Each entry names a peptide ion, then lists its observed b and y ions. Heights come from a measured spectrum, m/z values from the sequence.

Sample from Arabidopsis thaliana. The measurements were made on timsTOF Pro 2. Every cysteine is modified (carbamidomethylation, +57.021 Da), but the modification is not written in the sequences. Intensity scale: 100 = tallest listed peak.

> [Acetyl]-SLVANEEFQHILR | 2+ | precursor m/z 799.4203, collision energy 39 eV
243.134[54] [b2]
288.203[46] [y2]
342.202[33] [b3]
401.287[47] [y3]
413.239[48] [b4]
538.346[82] [y4]
656.325[5] [b6]
666.405[100] [y5]
785.368[53] [b7]
813.473[100] [y6]
942.516[53] [y7]
1071.558[48] [y8]
1185.601[29] [y9]
1197.553[28] [b10]
1256.638[28] [y10]
1423.722[34] [b12]

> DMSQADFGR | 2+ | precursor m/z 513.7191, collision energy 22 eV
232.140[21] [y2]
247.075[76] [b2]
379.209[66] [y3]
494.236[44] [y4]
565.273[100] [y5]
693.331[78] [y6]
780.363[28] [y7]

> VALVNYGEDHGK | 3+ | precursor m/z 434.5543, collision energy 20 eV
321.646[98] [y6²⁺]
403.177[89] [y7²⁺]
497.308[82] [b5]
509.733[67] [y9²⁺]
566.275[93] [y10²⁺]
601.794[100] [y11²⁺]
642.284[27] [y6]
805.348[61] [y7]
919.390[62] [y8]
1018.459[57] [y9]

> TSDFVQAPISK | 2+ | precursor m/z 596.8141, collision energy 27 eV
234.145[63] [y2]
304.114[54] [b3]
444.282[36] [y4]
515.319[45] [y5]
550.251[50] [b5]
643.377[100] [y6]
742.446[34] [y7]
749.346[45] [b7]
889.514[30] [y8]
1004.541[23] [y9]
1091.573[48] [y10]

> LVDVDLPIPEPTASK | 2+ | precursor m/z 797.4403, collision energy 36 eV
328.187[70] [b3]
427.255[69] [b4]
503.282[70] [y5]
542.282[100] [b5]
655.366[15] [b6]
729.378[41] [y7]
752.419[50] [b7]
865.503[12] [b8]
939.515[56] [y9]
1052.599[32] [y10]
1167.626[35] [y11]
1381.721[6] [y13]